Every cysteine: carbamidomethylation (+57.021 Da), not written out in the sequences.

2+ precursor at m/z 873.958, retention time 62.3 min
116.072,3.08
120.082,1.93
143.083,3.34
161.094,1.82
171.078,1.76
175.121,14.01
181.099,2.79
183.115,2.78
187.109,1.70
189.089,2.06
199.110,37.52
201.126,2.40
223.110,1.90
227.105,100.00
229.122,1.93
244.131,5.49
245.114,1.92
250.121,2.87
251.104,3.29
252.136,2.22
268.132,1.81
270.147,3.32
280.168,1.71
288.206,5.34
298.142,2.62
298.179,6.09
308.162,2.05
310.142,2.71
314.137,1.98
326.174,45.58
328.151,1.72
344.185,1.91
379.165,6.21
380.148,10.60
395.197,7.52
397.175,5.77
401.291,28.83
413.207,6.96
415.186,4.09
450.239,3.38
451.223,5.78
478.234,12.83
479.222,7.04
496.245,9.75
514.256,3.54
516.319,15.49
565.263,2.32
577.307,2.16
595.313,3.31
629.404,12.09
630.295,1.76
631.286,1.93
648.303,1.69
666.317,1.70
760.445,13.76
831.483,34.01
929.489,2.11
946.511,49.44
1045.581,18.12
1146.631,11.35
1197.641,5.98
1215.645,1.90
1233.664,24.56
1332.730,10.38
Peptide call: STPEVSTVDAMLDLIR (0.99)
Modifications: none
Formula: C74H127N19O27S
Theoretical neutral mass: 1745.8870 Da
From protein: Excitatory amino acid transporter 3 (SLC1A1, P43005)
Residues: 132-147
Protein's organism: Homo sapiens
Observed mass: 1745.901 Da
Residues the ladder does not order: S1-T2, P3-E4
Fragment ions: a2 at 161.09 | b2-H2O at 171.08 | y1 at 175.12 | int TP-H2O at 181.10 | int TV-H2O at 183.12 | int VS at 187.11 | b2 at 189.09 | int TP at 199.11 | int TV at 201.13 | int PE at 227.11 | int EV at 229.12 | b3-H2O at 268.13 | y2 at 288.21 | int PEV-H2O at 308.16 | int TPE-H2O at 310.14 | int PEV at 326.17 | int TPE at 328.15 | b4-H2O at 397.18 | y3 at 401.29 | int PEVS at 413.21 | b4 at 415.19 | b5-H2O at 496.25 | b5 at 514.26 | y4 at 516.32 | y5 at 629.40 | y6 at 760.45 | y7 at 831.48 | y8-NH3 at 929.49 | y8 at 946.51 | y9 at 1045.58 | y10 at 1146.63 | y11-H2O at 1215.65 | y11 at 1233.66 | y12 at 1332.73

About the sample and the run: organism=Homo sapiens. Fragmentation was carried out by HCD.